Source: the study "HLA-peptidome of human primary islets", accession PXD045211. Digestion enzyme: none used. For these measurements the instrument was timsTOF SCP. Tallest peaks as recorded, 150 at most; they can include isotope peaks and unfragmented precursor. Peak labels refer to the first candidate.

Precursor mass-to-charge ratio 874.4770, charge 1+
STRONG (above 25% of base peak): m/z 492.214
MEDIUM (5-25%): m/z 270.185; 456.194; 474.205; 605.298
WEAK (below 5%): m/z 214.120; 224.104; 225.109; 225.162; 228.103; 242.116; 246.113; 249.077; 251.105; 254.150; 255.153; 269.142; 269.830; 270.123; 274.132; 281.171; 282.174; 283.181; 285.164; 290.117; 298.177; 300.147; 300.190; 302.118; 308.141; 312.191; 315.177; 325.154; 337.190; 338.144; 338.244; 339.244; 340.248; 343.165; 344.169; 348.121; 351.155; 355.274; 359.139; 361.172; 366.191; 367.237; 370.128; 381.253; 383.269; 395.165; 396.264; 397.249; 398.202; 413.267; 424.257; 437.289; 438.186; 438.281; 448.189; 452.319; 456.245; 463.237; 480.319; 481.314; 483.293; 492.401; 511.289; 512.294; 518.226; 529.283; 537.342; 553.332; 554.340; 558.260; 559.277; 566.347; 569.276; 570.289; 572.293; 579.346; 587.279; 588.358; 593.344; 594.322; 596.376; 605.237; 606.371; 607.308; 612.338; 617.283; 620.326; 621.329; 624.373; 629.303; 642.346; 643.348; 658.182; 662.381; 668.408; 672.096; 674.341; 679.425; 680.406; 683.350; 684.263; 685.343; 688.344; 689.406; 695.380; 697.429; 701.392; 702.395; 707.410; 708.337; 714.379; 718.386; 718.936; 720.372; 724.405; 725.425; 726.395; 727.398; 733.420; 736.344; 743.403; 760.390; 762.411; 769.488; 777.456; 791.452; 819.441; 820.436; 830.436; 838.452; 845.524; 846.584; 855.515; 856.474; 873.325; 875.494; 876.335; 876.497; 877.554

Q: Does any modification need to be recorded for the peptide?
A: None.

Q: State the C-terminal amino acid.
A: It is methionine (M).

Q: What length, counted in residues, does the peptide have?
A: Peptide length = 9 residues.

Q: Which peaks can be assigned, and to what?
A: 492.214: y5, 605.298: y6, 270.185: b3, 474.205: y5-H2O, 624.373: b7, 383.269: b4, 343.165: int. PGST, 707.410: b8-H2O, 355.274: a4, 537.342: b6, 480.319: b5, 856.474: prec-H2O, 718.386: y7, 725.425: b8, 596.376: a7, 242.116: int. PGS, 338.144: y3, 587.279: y6-H2O, 452.319: a5, 697.429: a8, 381.253: int. LLPG, 224.104: int. PGS-H2O, 395.165: y4, 481.314: b5+i, 251.105: y2, 606.371: b7-H2O, 344.169: int. PGST+i, 228.103: int. GST-H2O, 246.113: int. GST

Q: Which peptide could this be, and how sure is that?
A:
1) GVLLPGSTM [0.99]

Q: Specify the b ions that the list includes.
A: b3, b4, b5, b6, b7 and b8.

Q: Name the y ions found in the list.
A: y2, y3, y4, y5, y6 and y7.